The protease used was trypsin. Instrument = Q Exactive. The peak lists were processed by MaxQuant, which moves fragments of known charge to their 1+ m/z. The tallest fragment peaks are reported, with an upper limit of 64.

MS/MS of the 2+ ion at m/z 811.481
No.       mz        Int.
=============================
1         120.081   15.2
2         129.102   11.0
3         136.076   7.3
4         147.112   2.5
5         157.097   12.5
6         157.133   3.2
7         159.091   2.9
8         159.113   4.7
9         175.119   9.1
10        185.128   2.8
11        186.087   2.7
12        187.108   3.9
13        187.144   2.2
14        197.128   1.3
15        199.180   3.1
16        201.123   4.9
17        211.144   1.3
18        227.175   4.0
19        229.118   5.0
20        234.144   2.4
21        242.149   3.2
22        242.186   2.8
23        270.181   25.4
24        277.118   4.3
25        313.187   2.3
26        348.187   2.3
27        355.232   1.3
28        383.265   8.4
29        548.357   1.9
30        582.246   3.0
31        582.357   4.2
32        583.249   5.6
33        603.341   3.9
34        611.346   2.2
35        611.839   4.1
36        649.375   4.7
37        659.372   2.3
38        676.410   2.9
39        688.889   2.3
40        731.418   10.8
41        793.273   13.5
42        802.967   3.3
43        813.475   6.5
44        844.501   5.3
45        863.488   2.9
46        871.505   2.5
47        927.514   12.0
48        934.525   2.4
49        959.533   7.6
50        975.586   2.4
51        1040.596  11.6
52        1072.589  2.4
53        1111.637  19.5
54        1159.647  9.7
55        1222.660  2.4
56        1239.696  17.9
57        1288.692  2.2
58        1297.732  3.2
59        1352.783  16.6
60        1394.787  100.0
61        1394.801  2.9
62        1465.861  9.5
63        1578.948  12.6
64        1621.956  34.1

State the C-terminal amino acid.
Arginine, written R.

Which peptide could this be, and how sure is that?
(carb)-LLIQALNHQLFIR (highly likely, 90%)

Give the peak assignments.
1621.956,parent
270.181,b2
1111.637,y9
1239.696,y10
1352.783,y11
120.081,Imm-F
157.097,b1
927.514,y7
1040.596,y8
129.102,a1
1465.861,y12
175.119,y1
383.265,b3
813.475,y6
582.357,b5
611.839,y10-NH3(2+)
802.967,parent-NH3(2+)
676.410,y5
242.186,a2
1222.660,y10-NH3
313.187,internal-IQA
659.372,b11-NH3(2+)
548.357,y4
355.232,internal-LIQ

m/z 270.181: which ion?
m/z 270.181: b2, the first 2 residues (LL), charge 1+.

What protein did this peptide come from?
Spectrin beta chain (NEMVEDRAFT_v1g165235, A7S1C0), residues 1144 to 1156.

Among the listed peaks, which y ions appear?
y1, y4, y5, y6, y7, y8, y9, y10, y11 and y12.

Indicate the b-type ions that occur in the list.
b1, b2, b3 and b5.